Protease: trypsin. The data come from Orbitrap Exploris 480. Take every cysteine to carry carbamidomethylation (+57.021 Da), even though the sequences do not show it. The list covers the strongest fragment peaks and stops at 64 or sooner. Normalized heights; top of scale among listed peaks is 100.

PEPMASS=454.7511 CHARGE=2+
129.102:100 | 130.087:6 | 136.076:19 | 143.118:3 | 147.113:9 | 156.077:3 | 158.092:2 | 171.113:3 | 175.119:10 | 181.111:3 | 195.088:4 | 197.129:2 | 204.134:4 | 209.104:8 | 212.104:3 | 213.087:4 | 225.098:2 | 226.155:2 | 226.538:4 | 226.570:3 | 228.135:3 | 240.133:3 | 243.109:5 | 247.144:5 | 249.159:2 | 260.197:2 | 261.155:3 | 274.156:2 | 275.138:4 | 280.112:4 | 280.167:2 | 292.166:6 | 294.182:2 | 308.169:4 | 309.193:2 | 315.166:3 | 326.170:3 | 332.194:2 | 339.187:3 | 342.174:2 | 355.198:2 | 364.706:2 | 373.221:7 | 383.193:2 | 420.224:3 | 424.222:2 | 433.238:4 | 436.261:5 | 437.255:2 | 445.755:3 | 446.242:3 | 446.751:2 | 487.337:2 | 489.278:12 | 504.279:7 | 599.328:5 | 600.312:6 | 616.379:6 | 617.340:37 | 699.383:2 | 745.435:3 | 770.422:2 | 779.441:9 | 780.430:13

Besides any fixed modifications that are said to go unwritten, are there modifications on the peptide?
No, none.

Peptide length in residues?
A total of 7 residues.

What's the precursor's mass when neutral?
Take the m/z, subtract 1.00728, multiply what remains by 2, and you get 907.488 Da.

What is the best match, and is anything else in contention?
YKQSLNR
How sure: 95%

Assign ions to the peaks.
{"Imm-Y": 136.076, "y1-17": 158.092, "y1": 175.119, "b2-18": 274.156, "b2-17": 275.138, "b2": 292.166, "int. SLN": 315.166, "y6-17^2": 364.706, "y6^2": 373.221, "b3": 420.224, "precursor-17^2": 446.242, "y4": 489.278, "y5-18": 599.328, "y5-17": 600.312, "y5": 617.340, "y6": 745.435}